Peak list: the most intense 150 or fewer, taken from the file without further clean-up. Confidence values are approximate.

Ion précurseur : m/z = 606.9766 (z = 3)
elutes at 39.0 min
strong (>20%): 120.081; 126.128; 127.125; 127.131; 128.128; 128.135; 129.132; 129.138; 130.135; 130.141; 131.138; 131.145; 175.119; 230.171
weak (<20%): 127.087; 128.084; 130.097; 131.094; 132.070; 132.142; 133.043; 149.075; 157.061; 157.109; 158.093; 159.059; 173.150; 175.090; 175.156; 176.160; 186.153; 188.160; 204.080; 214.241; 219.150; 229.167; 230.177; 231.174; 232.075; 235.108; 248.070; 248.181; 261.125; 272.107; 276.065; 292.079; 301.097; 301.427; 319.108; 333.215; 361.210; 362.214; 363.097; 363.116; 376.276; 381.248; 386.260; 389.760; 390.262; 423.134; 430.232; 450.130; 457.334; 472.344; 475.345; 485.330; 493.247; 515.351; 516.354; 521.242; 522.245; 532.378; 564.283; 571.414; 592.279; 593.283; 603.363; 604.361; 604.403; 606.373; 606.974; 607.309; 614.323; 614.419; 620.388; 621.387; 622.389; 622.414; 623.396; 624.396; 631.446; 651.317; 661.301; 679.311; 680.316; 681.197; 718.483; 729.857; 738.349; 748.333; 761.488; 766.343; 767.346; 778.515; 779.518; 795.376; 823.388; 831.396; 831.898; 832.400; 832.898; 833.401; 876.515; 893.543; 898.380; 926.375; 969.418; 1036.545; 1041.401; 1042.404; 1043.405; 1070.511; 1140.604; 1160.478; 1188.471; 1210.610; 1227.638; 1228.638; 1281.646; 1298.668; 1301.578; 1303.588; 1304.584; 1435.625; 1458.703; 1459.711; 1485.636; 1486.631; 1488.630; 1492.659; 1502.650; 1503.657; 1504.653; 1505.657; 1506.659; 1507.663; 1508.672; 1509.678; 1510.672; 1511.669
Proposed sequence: [+229.1629]-MC[+57.0215]ASSC[+57.0215]DFVK[+229.1629]R - 0.99
Modified residues: a TMT 6/10/11-plex tag on the N-terminus, carbamidomethylation on C2, carbamidomethylation on C6 and a TMT 6/10/11-plex tag on K10
Bond coverage: 10 of 10
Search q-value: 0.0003
From protein: Lymphocyte antigen 6H (Ly6h, Q9WUC3)
Protein's organism: Mus musculus
Measured neutral mass: 1817.908 Da
Order not fixed by the main ion series: none
Explained peaks: 120.08 immonium F, 126.13 tag reporter, 127.13 tag reporter, 127.13 tag reporter, 128.13 tag reporter, 128.14 tag reporter, 129.13 tag reporter, 129.14 tag reporter, 130.14 tag reporter, 130.14 tag reporter, 131.14 tag reporter, 131.15 tag reporter, 132.14 tag reporter+i, 133.04 immonium C(cam), 157.11 y1-18, 158.09 y1-17, 175.12 y1, 204.08 int(C[+57.0215]A-28), 230.17 tag ion, 231.17 tag ion+i, 232.08 int(C[+57.0215]A), 248.07 int(SC[+57.0215]), 276.07 int(C[+57.0215]D), 301.10 int(C[+57.0215]AS-18), 319.11 int(C[+57.0215]AS), 333.22 a1, 361.21 b1, 362.21 b1+i, 363.10 int(SC[+57.0215]D), 381.25 y4-17^2, 389.76 y4^2, 390.26 y4^2+i, 423.13 int(C[+57.0215]DF), 450.13 int(SSC[+57.0215]D), 457.33 int(VK[+229.1629]), 493.25 a2, 515.35 y2-17, 516.35 y2-17+i, 521.24 b2, 522.25 b2+i, 532.38 y2, 564.28 a3, 592.28 b3, 593.28 b3+i, 604.40 int(FVK[+229.1629]), 606.97 parent^3, 607.31 parent^3+i, 614.32 y8^2, 614.42 y3-17, 631.45 y3, 651.32 a4, 661.30 b4-18, 679.31 b4, 680.32 b4+i, 729.86 y10^2, 738.35 a5, 748.33 b5-18, 761.49 y4-17, 766.34 b5, 767.35 b5+i, 778.52 y4, 779.52 y4+i, 876.52 y5-17, 893.54 y5, 898.38 a6, 926.38 b6, 1036.55 y6-17, 1041.40 b7, 1042.40 b7+i, 1043.41 b7+2i, 1140.60 y7, 1160.48 a8, 1188.47 b8, 1210.61 y8-17, 1227.64 y8, 1228.64 y8+i, 1281.65 y9-17, 1298.67 y9, 1458.70 y10, 1459.71 y10+i

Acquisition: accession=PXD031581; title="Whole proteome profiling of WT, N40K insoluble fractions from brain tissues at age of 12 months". Sample origin: Mus musculus. The proteins underwent trypsin digestion. How were the spectra acquired? On Q Exactive HF, using HCD.